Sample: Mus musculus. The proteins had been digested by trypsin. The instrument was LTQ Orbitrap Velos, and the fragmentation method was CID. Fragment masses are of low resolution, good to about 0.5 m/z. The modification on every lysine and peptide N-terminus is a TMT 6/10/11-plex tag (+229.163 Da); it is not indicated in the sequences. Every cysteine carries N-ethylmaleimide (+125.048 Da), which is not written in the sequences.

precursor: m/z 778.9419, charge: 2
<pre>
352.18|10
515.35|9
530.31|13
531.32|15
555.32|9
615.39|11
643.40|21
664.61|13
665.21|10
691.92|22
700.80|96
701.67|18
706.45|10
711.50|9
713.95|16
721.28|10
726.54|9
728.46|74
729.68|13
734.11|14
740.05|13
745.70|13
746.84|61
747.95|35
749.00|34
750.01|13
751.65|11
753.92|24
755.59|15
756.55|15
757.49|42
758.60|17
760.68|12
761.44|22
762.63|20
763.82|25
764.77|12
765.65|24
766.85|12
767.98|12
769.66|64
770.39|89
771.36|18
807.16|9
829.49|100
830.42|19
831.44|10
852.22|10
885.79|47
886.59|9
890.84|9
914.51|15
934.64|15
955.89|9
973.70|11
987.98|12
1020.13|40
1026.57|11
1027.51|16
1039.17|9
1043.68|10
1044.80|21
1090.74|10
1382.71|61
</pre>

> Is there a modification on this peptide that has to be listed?
Negative.

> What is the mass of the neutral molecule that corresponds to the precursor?
First m/z − 1.00728, then × 2: 1555.869 Da.

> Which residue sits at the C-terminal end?
Arginine, symbol R.

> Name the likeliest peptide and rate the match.
QGVEADINGLRR - 0.99

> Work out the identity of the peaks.
829.49 b6
728.46 y6
769.66 parent-18^2+
1382.71 b11
643.40 b4
830.42 b6 13C
914.51 y8
615.39 y5
1026.57 y9-17
1043.68 y9
711.50 y6-17

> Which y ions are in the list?
y5, y6, y8 and y9.

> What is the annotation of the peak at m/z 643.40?
The identity of the m/z 643.40 peak is b4: the first 4 residues (QGVE), charge 1+.

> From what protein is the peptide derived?
Keratin, type I cytoskeletal 15 (Krt15, Q61414), residues 196 to 207.